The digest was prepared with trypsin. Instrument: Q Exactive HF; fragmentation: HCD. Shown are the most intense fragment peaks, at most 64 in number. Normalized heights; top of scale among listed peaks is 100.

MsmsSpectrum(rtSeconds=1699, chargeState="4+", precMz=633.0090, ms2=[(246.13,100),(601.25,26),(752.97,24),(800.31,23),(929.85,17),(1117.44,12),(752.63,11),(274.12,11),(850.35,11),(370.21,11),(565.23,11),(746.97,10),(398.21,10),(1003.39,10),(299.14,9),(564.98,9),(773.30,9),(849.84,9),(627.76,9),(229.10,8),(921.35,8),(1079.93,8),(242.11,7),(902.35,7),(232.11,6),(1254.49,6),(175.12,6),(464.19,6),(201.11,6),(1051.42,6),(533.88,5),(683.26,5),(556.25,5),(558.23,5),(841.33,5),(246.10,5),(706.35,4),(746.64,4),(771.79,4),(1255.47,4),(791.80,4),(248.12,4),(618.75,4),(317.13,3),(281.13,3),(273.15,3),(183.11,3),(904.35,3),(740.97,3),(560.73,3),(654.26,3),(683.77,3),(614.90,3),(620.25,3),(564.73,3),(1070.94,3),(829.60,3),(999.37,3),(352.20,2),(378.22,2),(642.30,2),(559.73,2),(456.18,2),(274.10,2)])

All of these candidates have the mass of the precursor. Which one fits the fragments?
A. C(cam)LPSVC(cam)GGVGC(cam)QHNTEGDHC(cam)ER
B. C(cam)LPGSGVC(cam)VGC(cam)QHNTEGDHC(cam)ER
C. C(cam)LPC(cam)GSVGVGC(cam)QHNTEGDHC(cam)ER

C(cam)LPGSGVC(cam)VGC(cam)QHNTEGDHC(cam)ER, labeled B. b and y ions that find a matching peak: 16 for A, 18 for B and 16 for C.

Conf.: 0.99
Peak labels:
175.12,y1
464.19,y3
601.25,y4
773.30,y6
902.35,y7
1003.39,y8
1117.44,y9
1254.49,y10
627.76,y10++
771.79,y12++
800.31,y13++
533.88,y13+++
849.84,y14++
929.85,y15++
1051.42,y18++
1079.93,y19++
752.63,y20+++
564.73,y20++++
274.12,b2
618.75,y10-H2O++
683.26,y11-NH3++
791.80,y13-NH3++
841.33,y14-NH3++
921.35,y15-NH3++
1070.94,y19-H2O++
246.13,a2
242.11,int. PGS
299.14,int. PGSG
317.13,int. GVC(cam)
398.21,int. PGSGV
558.23,int. PGSGVC(cam)
752.97,y20+++ iso1
850.35,y14++ iso1